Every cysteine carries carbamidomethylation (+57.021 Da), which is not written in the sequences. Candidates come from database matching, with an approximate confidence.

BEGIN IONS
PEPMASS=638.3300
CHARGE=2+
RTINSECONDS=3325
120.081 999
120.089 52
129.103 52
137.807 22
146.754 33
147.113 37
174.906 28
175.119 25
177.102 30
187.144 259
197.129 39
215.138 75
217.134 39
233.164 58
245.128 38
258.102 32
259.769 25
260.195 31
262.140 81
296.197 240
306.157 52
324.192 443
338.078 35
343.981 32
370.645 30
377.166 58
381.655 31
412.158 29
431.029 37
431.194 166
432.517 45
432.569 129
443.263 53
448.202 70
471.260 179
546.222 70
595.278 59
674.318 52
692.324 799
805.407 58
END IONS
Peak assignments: 120.081 is imm. F, 129.103 is y1-H2O, 147.113 is y1, 197.129 is a2, 217.134 is int. PF-CO, 245.128 is int. PF, 262.140 is y2, 296.197 is a3, 324.192 is b3, 377.166 is y3, 431.194 is int. PFAD, 443.263 is a4, 448.202 is y4, 471.260 is b4, 546.222 is int. PFADD, 595.278 is y5, 674.318 is y6-H2O, 692.324 is y6, 805.407 is y7
Peptide: [Gln->pyro-Glu]-QLVFLPFADDK (prob. 0.90)
Monoisotopic mass: 1274.6547 Da
Precursor mass error: -7.2 ppm
Protein match: X-ray repair cross-complementing protein 6 (XRCC6, P12956)
Neutral mass: 1274.645 Da

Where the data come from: The sample comes from Homo sapiens. The fragmentation method was HCD.